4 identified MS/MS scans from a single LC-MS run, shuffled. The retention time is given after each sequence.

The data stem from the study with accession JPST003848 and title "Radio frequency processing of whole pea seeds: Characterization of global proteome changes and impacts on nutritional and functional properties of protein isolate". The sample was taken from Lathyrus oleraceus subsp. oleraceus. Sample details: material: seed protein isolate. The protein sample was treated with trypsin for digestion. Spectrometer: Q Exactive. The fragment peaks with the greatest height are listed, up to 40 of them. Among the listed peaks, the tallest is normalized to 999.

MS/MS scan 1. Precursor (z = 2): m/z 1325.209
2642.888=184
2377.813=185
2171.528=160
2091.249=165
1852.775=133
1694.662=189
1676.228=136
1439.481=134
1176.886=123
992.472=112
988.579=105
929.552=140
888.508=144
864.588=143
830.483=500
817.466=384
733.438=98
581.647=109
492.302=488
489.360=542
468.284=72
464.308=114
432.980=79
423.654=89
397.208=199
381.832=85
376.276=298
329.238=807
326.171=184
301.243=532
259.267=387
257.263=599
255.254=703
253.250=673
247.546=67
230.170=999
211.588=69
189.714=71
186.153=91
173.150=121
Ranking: {"[TMT6plex]-VYPLDAVFDNLEDVPEDIK[TMT6plex]": 0.99}
Peak annotations:
intact tag: 230.170
a1: 301.243
PLD internal: 326.171
b1: 329.238
y1: 376.276
PLDA internal: 397.208
a2: 464.308
y2: 489.360
b2: 492.302
b5: 817.466
y5: 830.483
b6: 888.508
y6: 929.552
Recorded at 94.3 min

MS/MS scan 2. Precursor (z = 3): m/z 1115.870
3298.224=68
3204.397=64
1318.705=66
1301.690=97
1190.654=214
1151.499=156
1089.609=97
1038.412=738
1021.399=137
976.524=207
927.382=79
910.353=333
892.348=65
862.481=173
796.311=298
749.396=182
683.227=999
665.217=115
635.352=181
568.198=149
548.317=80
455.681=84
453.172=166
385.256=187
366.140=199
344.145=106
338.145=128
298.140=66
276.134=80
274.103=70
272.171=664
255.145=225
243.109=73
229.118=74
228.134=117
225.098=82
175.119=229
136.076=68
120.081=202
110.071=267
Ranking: {"[Acetyl]-ADHSDDLNQLLDSALDDFQTLNLNSYLPR": 0.99}
Peak annotations:
imm H: 110.071
imm F: 120.081
imm Y: 136.076
y1: 175.119
HS internal: 225.098
LN internal: 228.134
DL internal: 229.118
NQ internal: 243.109
y2-NH3: 255.145
y2: 272.171
DSA internal: 274.103
FQ internal: 276.134
a3: 338.145
DDL internal: 344.145
b3: 366.140
y3: 385.256
b4: 453.172
b8++: 455.681
y4: 548.317
b5: 568.198
y5: 635.352
b6-H2O: 665.217
b6: 683.227
y6: 749.396
b7: 796.311
y7: 862.481
b8-H2O: 892.348
b8: 910.353
y8: 976.524
b9: 1038.412
y9: 1089.609
b10: 1151.499
y10: 1190.654
y11-NH3: 1301.690
y11: 1318.705
Recorded at 110.6 min

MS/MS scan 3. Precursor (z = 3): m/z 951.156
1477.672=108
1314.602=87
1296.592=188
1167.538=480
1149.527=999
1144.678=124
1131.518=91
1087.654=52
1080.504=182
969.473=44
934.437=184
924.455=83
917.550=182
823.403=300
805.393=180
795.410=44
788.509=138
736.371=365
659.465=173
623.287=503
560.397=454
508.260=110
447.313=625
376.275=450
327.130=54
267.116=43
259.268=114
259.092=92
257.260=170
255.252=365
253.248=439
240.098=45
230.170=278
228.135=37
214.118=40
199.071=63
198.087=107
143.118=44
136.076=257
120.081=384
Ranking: {"[TMT6plex]-YDDLSEQSFYMVGGIEEVIAK[TMT6plex]": 0.99}
Peak annotations:
imm F: 120.081
imm Y: 136.076
VGG internal: 214.118
GGI internal: 228.135
intact tag: 230.170
EE internal: 259.092
y1: 376.275
y2: 447.313
b2: 508.260
y3: 560.397
b3: 623.287
y4: 659.465
b4: 736.371
y5: 788.509
a5: 795.410
b5-H2O: 805.393
b5: 823.403
y6: 917.550
b6-H2O: 934.437
b7: 1080.504
y8: 1087.654
y9: 1144.678
b8-H2O: 1149.527
b8: 1167.538
b9-H2O: 1296.592
b9: 1314.602
b10: 1477.672
Recorded at 92.1 min

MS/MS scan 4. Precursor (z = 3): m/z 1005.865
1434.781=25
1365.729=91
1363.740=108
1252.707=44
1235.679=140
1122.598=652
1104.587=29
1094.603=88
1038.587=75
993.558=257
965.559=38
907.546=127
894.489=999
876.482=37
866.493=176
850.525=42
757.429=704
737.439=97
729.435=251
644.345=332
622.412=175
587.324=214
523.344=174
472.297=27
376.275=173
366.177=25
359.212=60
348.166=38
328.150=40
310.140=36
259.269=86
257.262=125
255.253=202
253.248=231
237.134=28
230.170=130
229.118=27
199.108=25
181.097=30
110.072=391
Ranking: {"[TMT6plex]-ELDGIHVELQATDPTEMGLDVFK[TMT6plex]": 0.99}
Peak annotations:
imm H: 110.072
PT-H2O internal: 181.097
PT internal: 199.108
LD internal: 229.118
intact tag: 230.170
HV internal: 237.134
PTE-H2O internal: 310.140
PTE internal: 328.150
HVE-H2O internal: 348.166
b1: 359.212
HVE internal: 366.177
y1: 376.275
b2: 472.297
y2: 523.344
b3: 587.324
y3: 622.412
b4: 644.345
a5: 729.435
y4: 737.439
b5: 757.429
y5: 850.525
a6: 866.493
b6-H2O: 876.482
b6: 894.489
y6: 907.546
a7: 965.559
b7: 993.558
y7: 1038.587
a8: 1094.603
b8-H2O: 1104.587
b8: 1122.598
b9: 1235.679
b10: 1363.740
y10: 1365.729
b11: 1434.781
Recorded at 82.6 min